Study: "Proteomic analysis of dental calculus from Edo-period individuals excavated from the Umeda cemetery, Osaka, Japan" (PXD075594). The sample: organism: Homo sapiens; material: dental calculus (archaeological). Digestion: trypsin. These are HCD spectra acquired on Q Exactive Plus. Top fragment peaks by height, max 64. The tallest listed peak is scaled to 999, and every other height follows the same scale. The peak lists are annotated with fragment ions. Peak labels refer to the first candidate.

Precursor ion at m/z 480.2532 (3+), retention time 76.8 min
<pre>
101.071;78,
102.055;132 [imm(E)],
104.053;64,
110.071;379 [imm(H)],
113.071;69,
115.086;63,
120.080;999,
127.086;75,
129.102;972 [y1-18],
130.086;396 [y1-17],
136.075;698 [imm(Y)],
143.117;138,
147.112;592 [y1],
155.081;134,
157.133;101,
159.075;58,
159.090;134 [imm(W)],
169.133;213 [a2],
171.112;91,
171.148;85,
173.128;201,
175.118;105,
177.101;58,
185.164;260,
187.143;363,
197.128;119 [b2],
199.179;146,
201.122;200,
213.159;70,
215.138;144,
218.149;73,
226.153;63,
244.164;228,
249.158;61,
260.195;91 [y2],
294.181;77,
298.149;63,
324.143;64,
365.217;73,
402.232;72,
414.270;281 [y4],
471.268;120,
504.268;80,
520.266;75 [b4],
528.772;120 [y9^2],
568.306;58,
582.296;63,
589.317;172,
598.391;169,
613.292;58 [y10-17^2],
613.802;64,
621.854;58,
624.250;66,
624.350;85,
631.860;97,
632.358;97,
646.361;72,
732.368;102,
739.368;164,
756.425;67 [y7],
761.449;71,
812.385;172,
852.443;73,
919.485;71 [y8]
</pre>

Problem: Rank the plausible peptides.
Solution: PVWHYENVPGLK - high, 99%

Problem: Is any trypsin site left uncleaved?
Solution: No, none.

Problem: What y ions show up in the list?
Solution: y1, y2, y4, y7, y8 and y9.